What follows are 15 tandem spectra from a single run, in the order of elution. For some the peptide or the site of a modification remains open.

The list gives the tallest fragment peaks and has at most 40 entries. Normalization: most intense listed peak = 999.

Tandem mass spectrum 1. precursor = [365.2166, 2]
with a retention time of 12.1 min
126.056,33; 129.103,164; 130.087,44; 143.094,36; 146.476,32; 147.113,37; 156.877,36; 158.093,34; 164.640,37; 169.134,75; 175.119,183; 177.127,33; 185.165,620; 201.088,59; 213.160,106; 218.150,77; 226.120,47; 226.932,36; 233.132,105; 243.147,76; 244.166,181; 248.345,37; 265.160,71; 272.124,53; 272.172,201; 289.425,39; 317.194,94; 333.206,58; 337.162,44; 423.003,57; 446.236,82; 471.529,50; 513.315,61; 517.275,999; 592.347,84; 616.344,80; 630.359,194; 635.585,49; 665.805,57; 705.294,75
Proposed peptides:
- VLAEAAR (prob. 80%)
- VIAEAAR (prob. 10%)
Observed mass: 728.419 Da
Peaks accounted for (best match):
158.093 y_1-NH3
175.119 y_1
185.165 a_2
201.088 int(AE)
213.160 b_2
272.124 int(AEA)
317.194 y_3
446.236 y_4
517.275 y_5
630.359 y_6

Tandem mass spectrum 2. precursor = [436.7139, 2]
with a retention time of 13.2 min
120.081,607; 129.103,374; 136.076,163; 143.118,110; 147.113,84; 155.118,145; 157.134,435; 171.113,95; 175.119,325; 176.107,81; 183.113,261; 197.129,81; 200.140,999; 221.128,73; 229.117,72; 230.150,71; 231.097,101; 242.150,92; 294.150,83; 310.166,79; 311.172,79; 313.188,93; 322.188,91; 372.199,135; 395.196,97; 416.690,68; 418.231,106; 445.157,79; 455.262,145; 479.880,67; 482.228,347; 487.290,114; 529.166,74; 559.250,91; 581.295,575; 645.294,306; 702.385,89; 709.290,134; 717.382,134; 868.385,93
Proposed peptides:
- NLYSTM[+15.9949]K (prob. 95%)
PTMs: oxidation on M6
Calculated monoisotopic mass: 871.4110 Da
Bonds covered: 5 of 6
Observed mass: 871.413 Da
Peaks accounted for:
129.103 y_1-H2O
136.076 Imm-Y
147.113 y_1
200.140 a_2
230.150 y_2-CH4SO
294.150 y_2
395.196 y_3
418.231 y_4-CH4SO
482.228 y_4
581.295 y_5-CH4SO
645.294 y_5
709.290 b_6-NH3

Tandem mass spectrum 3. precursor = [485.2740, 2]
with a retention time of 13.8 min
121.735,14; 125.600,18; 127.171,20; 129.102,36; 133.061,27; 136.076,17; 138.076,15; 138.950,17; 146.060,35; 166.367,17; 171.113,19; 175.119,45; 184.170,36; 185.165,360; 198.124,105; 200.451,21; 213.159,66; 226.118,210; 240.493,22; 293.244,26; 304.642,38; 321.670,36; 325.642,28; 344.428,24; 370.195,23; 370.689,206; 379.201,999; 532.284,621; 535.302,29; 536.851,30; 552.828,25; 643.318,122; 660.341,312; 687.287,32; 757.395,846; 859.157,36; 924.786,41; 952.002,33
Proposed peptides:
- VLPQGTQAR (prob. 60%)
Observed mass: 968.533 Da
Peaks accounted for:
175.119 y_1
185.165 a_2
198.124 int(PQ-CO)
213.159 b_2
226.118 int(PQ)
321.670 y_6-H2O++
370.195 y_7-H2O++
370.689 y_7-NH3++
379.201 y_7++
532.284 y_5
643.318 y_6-NH3
660.341 y_6
757.395 y_7

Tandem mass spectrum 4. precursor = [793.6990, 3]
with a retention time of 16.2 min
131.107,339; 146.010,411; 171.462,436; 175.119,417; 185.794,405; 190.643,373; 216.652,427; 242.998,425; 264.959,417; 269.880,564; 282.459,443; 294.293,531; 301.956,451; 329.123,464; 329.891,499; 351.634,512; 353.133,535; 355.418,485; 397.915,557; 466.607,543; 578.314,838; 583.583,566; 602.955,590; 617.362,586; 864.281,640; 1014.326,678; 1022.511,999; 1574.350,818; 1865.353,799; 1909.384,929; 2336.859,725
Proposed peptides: unassigned
Observed mass: 2378.075 Da

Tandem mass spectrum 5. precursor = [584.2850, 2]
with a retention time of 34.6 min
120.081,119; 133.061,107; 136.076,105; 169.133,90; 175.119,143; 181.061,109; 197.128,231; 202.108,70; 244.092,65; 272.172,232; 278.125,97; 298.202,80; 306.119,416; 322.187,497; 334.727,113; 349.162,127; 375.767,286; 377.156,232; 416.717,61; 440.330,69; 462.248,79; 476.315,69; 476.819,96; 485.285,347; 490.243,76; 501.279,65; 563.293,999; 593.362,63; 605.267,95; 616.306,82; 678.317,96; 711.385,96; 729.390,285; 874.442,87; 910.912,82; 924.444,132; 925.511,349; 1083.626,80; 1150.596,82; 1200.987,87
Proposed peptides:
- [-17.0265]-QGHAIDPGAYR (prob. 55%)
Observed mass: 1166.555 Da
Peaks accounted for:
136.076 Imm-Y
175.119 y_1
278.125 a_3
306.119 b_3
322.187 int(HAI)
349.162 a_4
377.156 b_4
462.248 a_5
490.243 b_5
563.293 y_5
605.267 b_6
678.317 y_6

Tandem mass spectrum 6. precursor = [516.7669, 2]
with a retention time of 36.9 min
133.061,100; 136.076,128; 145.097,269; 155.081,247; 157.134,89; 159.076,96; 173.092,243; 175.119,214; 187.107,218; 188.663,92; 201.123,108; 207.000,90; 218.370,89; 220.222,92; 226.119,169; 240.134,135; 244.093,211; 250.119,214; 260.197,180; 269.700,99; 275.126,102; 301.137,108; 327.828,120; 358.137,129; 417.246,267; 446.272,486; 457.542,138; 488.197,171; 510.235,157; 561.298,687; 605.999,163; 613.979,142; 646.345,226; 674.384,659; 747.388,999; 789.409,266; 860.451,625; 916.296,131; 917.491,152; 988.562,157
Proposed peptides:
- ATADLDTLGR (prob. 90%)
PTMs: none
Calculated monoisotopic mass: 1031.5247 Da
Bonds covered: 6 of 9
Observed mass: 1031.519 Da
Peaks accounted for:
145.097 a_2
155.081 b_2-H2O
173.092 b_2
175.119 y_1
226.119 b_3-H2O
446.272 y_4
561.298 y_5
674.384 y_6
789.409 y_7
860.451 y_8

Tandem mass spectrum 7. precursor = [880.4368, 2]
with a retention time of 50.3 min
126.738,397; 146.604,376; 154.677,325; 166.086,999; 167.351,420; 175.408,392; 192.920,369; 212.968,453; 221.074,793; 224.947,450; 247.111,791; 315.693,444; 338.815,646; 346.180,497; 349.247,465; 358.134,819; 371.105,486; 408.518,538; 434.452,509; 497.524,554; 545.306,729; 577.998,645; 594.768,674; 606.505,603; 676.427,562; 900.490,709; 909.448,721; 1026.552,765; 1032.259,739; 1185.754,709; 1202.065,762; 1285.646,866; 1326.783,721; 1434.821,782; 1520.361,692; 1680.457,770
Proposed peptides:
- VM[+15.9949]VEGAEGAQVQALADR (prob. 85%)
PTMs: oxidation on M2
Calculated monoisotopic mass: 1758.8570 Da
Bonds covered: 5 of 16
Observed mass: 1758.859 Da
Peaks accounted for:
247.111 b_2
346.180 b_3
545.306 y_5
900.490 y_8
1285.646 y_13

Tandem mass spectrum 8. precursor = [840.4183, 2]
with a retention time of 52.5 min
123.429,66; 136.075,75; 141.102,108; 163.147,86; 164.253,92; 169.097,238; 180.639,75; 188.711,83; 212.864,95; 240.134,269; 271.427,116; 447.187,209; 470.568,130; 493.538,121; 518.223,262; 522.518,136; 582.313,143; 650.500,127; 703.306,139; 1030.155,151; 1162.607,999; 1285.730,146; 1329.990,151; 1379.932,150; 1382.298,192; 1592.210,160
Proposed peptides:
- YDPAAPGTFSSGSPVVK (prob. 60%)
Observed mass: 1678.822 Da
Peaks accounted for:
136.075 Imm-Y
240.134 int(PAA)
447.187 b_4
518.223 b_5
1162.607 y_12

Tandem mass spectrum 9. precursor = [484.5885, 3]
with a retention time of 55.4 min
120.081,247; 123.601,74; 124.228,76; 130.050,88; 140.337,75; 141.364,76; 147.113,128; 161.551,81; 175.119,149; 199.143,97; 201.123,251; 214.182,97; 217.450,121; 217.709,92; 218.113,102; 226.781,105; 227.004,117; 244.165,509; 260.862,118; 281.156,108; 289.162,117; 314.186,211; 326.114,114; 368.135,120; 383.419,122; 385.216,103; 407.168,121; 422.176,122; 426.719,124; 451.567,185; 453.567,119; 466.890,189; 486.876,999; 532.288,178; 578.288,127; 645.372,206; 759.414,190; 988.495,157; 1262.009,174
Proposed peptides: no reliable match
Observed mass: 1450.744 Da

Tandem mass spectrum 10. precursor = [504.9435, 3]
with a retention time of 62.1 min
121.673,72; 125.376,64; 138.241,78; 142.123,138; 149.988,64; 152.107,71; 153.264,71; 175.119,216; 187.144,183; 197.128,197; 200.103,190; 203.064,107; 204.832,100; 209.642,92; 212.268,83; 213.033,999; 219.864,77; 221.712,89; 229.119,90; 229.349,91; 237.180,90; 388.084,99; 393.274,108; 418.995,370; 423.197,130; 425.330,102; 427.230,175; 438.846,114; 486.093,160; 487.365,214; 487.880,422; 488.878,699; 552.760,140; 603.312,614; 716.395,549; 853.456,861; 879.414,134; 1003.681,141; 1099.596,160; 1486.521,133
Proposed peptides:
- LTAQFVHLADLER (prob. 90%)
PTMs: none
Calculated monoisotopic mass: 1511.8096 Da
Bonds covered: 5 of 12
Observed mass: 1511.809 Da
Peaks accounted for:
175.119 y_1
187.144 a_2
197.128 b_2-H2O
427.230 y_7++
603.312 y_5
716.395 y_6
853.456 y_7
1099.596 y_9

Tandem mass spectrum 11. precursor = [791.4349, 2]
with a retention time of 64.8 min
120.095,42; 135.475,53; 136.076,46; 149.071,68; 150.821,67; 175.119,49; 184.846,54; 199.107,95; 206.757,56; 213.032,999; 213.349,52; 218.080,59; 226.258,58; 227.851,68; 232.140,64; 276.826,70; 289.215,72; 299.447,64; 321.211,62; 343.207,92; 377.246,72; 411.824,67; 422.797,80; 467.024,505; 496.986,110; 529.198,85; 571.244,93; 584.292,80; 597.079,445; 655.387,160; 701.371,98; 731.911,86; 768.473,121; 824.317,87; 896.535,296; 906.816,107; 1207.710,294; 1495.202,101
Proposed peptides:
- ETGSPTIQLLAQAPR (prob. 90%)
PTMs: none
Calculated monoisotopic mass: 1580.8522 Da
Bonds covered: 6 of 14
Observed mass: 1580.855 Da
Peaks accounted for:
175.119 y_1
343.207 y_3
655.387 y_6
768.473 y_7
896.535 y_8
1207.710 y_11

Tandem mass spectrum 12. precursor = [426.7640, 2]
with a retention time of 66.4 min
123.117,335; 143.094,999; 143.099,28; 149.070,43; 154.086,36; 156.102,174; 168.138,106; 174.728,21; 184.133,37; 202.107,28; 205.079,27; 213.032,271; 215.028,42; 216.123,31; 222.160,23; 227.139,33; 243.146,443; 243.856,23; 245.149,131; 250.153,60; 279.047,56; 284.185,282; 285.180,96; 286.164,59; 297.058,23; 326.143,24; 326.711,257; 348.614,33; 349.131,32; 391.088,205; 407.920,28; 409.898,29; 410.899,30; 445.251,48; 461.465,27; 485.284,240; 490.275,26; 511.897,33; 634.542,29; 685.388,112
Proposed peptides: no reliable match
Observed mass: 851.513 Da

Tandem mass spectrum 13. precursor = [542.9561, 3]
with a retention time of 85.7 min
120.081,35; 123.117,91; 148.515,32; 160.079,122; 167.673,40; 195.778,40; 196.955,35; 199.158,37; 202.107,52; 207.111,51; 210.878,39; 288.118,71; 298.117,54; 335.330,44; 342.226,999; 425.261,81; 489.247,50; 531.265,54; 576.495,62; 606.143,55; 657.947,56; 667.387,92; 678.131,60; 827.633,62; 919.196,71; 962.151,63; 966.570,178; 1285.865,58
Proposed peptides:
- MTADIESLVLEHLR (prob. 60%)
Observed mass: 1625.846 Da
Peaks accounted for:
425.261 y_3
667.387 y_5
966.570 y_8

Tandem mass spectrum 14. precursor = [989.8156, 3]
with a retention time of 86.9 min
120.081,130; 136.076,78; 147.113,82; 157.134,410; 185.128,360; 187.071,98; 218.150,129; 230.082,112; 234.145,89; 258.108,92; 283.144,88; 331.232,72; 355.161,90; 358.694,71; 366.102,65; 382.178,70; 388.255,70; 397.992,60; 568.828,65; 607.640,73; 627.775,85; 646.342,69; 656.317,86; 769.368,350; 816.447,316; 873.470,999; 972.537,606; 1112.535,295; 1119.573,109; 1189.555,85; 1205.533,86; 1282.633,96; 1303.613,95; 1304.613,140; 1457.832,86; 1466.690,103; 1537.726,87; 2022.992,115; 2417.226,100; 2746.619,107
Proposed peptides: unknown
Observed mass: 2966.425 Da
Some peaks fit a peptide that may have been co-isolated: AIVNGEYDHLPEQAFYM[+15.9949]VGGIEEAVAK (3+, m/z 989.48): y_1 147.113, b_2 185.128, y_2 218.150, y_4 388.255, y_6 646.342, y_8 816.447, y_9 873.470, y_10 972.537, b_10 1112.535, y_11 1119.573, y_12 1282.633, b_13 1466.690, b_14 1537.726

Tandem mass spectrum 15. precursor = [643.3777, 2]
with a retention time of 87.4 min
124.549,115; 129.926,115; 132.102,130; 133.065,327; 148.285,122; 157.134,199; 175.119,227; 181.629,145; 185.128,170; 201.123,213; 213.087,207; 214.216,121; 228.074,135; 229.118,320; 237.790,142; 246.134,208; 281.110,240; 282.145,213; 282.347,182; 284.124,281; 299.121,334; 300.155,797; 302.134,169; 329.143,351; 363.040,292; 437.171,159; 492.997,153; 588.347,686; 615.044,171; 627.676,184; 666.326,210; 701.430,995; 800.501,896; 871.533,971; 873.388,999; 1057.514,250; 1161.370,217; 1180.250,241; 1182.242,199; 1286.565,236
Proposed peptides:
- ETALAVIAQLTR (prob. 99%)
PTMs: none
Calculated monoisotopic mass: 1284.7402 Da
Bonds covered: 6 of 11
Observed mass: 1284.741 Da
Peaks accounted for:
175.119 y_1
213.087 b_2-H2O
284.124 b_3-H2O
302.134 b_3
588.347 y_5
701.430 y_6
800.501 y_7
871.533 y_8

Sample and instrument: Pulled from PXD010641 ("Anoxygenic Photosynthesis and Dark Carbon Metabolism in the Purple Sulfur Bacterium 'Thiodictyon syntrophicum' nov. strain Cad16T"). The biological source of the sample is Candidatus Thiodictyon syntrophicum str. Cad16. Digested with trypsin. Measured on Q Exactive (HCD).